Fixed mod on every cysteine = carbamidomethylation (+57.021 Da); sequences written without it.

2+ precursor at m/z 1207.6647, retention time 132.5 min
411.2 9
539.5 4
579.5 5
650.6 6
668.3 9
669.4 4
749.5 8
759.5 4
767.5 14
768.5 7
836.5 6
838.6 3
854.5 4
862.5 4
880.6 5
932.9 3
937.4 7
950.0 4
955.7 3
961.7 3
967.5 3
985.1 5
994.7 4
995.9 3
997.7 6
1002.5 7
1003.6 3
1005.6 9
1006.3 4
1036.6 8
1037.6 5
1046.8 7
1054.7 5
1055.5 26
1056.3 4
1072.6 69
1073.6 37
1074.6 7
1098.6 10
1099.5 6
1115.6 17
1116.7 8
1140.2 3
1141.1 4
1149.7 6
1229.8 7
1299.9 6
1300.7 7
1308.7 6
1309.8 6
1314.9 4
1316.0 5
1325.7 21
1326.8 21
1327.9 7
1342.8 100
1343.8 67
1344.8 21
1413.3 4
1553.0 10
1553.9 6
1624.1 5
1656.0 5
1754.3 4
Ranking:
1) DLFAKALNEINIPIAESVAVSTV (0.99)
Molecular formula: C109H180N26O35; Matched intensity: 59%; Cleavages seen: 6 of 22; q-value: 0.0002; Observed mass: 2413.315 Da; Residues whose order the peaks leave open: D1-L7, N8-E9, N11-I12, P13-I14, A15-A19, V20-V23
Peak identities: y9 at 862.5 | y11 at 1072.6 | y16 at 1656.0 | b7 at 759.5 | b9 at 1002.5 | b10 at 1115.6 | b12 at 1342.8 | b14 at 1553.0 | b19++ at 1005.6 | y11-H2O at 1054.7 | b10-NH3 at 1098.6 | b12-NH3 at 1325.7 | b9 13C at 1003.6 | y11 13C at 1073.6 | b10-NH3 13C at 1099.5 | b10 13C at 1116.7 | b12-NH3 13C at 1326.8 | b12 13C at 1343.8 | b14 13C at 1553.9

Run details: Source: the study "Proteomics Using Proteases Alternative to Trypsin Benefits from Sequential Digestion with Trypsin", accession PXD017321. Sample origin: Schizosaccharomyces pombe OY26. Sample details: strain: oy26; material: whole cell lysate; extract: in-gel digest with AspN. The protease here was Asp-N. Spectra from LTQ Orbitrap Elite, fragmentation method CID. Fragments were measured at unit resolution, so match them within 0.5 m/z.